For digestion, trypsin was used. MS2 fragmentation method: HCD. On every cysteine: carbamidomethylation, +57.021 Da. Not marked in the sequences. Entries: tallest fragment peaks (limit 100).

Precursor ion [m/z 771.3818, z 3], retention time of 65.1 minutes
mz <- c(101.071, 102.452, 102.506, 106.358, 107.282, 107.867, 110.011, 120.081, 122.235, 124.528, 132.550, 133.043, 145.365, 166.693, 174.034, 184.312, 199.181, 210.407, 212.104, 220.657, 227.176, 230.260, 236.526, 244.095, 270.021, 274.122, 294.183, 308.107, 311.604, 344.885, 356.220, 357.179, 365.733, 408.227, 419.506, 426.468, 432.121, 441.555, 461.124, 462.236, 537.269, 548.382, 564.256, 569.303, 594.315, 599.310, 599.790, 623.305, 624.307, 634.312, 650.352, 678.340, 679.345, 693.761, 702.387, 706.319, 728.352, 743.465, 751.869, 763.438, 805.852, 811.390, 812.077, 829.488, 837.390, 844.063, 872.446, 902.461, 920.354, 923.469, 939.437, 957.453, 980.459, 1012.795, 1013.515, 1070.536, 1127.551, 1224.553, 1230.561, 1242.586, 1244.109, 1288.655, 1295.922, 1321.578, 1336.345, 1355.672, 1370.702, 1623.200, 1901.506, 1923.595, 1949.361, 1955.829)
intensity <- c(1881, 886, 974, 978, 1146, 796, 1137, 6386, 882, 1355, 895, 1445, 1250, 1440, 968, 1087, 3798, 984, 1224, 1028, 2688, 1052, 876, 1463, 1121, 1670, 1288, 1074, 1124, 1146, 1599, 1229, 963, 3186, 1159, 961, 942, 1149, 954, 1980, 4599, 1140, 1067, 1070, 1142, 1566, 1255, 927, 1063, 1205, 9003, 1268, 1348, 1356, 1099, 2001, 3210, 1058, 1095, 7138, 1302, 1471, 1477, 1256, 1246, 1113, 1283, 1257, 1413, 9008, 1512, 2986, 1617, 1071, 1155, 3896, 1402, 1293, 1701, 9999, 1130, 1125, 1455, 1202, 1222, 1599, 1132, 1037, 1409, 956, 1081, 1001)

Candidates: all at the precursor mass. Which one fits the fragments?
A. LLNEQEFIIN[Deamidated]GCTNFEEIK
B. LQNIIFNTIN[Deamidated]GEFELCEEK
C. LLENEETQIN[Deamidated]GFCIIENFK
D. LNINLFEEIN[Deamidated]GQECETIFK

Candidate C: LLENEETQIN[Deamidated]GFCIIENFK. b and y ions matched to peaks: 1 for A, 0 for B, 17 for C and 1 for D.

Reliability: probable
Fragment annotation: b11 at 1242.586, y7 at 923.469, y5 at 650.352, y6 at 763.438, F immonium at 120.081, y4 at 537.269, b9 at 1070.536, a2 at 199.181, b6 at 728.352, y3 at 408.227, b8 at 957.453, b2 at 227.176, y7++ at 462.236, Q immonium at 101.071, int(CI) at 274.122, b3 at 356.220, y11 at 1355.672, b5 at 599.310, b8-H2O at 939.437, b7-H2O at 811.390, int(EN) at 244.095, C(cam) immonium at 133.043, y9 at 1127.551, y2 at 294.183, y11++ at 678.340, int(LEN) at 357.179, int(FC) at 308.107